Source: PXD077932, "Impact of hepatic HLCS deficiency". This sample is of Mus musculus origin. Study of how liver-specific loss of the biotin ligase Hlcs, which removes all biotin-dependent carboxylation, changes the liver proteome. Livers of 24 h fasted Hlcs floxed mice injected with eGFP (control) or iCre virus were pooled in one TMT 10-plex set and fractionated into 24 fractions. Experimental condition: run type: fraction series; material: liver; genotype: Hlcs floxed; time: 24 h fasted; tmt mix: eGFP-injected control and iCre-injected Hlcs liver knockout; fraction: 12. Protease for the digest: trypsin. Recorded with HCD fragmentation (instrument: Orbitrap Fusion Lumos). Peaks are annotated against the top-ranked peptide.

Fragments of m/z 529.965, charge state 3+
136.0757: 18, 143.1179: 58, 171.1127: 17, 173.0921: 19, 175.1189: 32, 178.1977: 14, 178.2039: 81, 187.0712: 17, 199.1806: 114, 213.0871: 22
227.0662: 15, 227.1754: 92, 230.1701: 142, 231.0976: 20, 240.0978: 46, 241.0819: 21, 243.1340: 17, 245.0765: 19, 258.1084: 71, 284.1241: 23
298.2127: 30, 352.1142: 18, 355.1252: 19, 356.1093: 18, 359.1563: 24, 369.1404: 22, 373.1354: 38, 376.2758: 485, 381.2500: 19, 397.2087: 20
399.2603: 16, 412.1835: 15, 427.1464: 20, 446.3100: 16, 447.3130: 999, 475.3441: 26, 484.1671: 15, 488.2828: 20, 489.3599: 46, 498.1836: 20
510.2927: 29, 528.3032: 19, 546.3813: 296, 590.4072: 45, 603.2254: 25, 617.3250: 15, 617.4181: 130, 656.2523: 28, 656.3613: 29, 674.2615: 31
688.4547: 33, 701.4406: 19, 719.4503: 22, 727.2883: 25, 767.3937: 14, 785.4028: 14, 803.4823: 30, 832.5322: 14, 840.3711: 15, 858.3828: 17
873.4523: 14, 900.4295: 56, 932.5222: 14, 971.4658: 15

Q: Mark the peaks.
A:
ion	m/z
AV-28 internal	143.1179
AV internal	171.1127
AT internal	173.0921
DA internal	187.0712
a2	199.1806
TE-18 internal	213.0871
ED-18 internal	227.0662
b2	227.1754
tag ion	230.1701
TE internal	231.0976
EQ-18 internal	240.0978
ED internal	245.0765
EQ internal	258.1084
b3	298.2127
QED-18 internal	355.1252
TEQ internal	359.1563
QED internal	373.1354
y1	376.2758
b4-18	381.2500
b4	399.2603
y2	447.3130
b5-18	510.2927
b5	528.3032
y3	546.3813
y4	617.4181
b6	656.3613
y5	688.4547
b7-18	767.3937
b7	785.4028
y6	803.4823
b8	900.4295
y7	932.5222
b9	971.4658

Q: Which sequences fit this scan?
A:
1) LLATEQEDAAVAK[+229.1629] 99%

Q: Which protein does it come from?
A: Ribosome-binding protein 1 (Rrbp1, Q99PL5), residues 911 to 923.

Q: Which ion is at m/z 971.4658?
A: The peak at m/z 971.4658 is the ion b9, which here means the first 9 residues (LLATEQEDA), charge 1+.

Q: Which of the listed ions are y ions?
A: y1, y2, y3, y4, y5, y6 and y7.